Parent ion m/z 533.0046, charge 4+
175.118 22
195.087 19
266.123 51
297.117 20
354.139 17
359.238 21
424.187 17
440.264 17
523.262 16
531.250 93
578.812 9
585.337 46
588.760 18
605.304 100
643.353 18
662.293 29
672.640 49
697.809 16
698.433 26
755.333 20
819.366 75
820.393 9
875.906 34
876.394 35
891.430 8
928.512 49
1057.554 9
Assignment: LAGHIQDAFDNRDSDDLAR
Certainty: 99%
Modified residues: none
Formula: C88H137N29O33
Calculated monoisotopic mass: 2127.9934 Da
Mass error: -1.9 ppm
Share of listed intensity explained: 53%
Bonds covered: 10 of 18
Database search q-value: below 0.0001
Protein match: Uncharacterized protein (PP_0695, Q88Q03)
Position in protein: 124-142
Taxon: Pseudomonas putida
Order taken from the database: A2-H4, N11-D16, L17-A18
What each peak is:
175.118 22 y1
195.087 19 GH internal
266.123 51 AGH internal
297.117 20 ?
354.139 17 ?
359.238 21 y3
424.187 17 ?
440.264 17 ?
523.262 16 ?
531.250 93 y9++
578.812 9 ?
585.337 46 ?
588.760 18 y10++
605.304 100 ?
643.353 18 ?
662.293 29 y11++
672.640 49 y18+++
697.809 16 y12++
698.433 26 ?
755.333 20 y13++
819.366 75 y14++
820.393 9 ?
875.906 34 y15++
876.394 35 ?
891.430 8 ?
928.512 49 ?
1057.554 9 ?

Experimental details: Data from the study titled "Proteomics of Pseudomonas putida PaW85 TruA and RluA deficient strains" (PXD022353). Organism: Pseudomonas putida KT2440. Experimental condition: strain: PaW85 (KT2440 isogenic); material: whole cells; genotype: rluA deletion; medium: M9 glucose + casamino acids; time: mid-log phase. Enzyme: trypsin. Mass spectrometer: LTQ Orbitrap XL.